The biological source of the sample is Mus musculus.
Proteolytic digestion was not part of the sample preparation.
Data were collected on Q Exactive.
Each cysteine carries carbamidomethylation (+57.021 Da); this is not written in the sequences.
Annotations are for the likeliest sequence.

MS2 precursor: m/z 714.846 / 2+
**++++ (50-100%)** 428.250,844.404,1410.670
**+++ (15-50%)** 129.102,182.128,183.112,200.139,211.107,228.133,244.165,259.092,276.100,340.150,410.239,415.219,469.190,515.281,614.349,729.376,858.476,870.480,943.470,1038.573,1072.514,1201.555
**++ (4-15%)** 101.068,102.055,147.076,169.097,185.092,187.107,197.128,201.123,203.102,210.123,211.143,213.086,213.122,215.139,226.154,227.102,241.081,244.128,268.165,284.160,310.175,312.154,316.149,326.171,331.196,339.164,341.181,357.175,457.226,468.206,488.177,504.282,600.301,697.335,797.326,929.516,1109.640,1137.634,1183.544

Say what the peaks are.
244.165 y2 +PK | 331.196 y3 +S | 428.250 y4 +P | 515.281 y5 +S | 614.349 y6 +V | 729.376 y7 +D | 844.404 y8 +D | 943.470 y9 +V | 1072.514 y10 +E | 1201.555 y11 +E | 228.133 b2 +QV | 357.175 b3 +E | 129.102 y1-18 | 226.154 y2-18 | 410.239 y4-18 | 1183.544 y11-18 | 210.123 b2-18 | 211.107 b2-17 | 339.164 b3-18 | 340.150 b3-17 | 468.206 b4-18 | 469.190 b4-17 | 797.326 b7-18 | 200.139 a2 | 169.097 int VS-18 | 185.092 int SP | 187.107 int VS | 241.081 int EE-18 | 259.092 int EE | 284.160 int VSP | 457.226 int VEEV | 102.055 E immonium

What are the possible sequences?
#1 QVEEVDDVSPSPK (99%)

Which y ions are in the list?
y2, y3, y4, y5, y6, y7, y8, y9, y10 and y11.

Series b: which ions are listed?
b2 and b3.

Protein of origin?
Synemin (Synm, Q70IV5), residues 770 to 782.

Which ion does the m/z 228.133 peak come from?
The peak at m/z 228.133 belongs to b2, i.e. the first 2 residues (QV), charge 1+.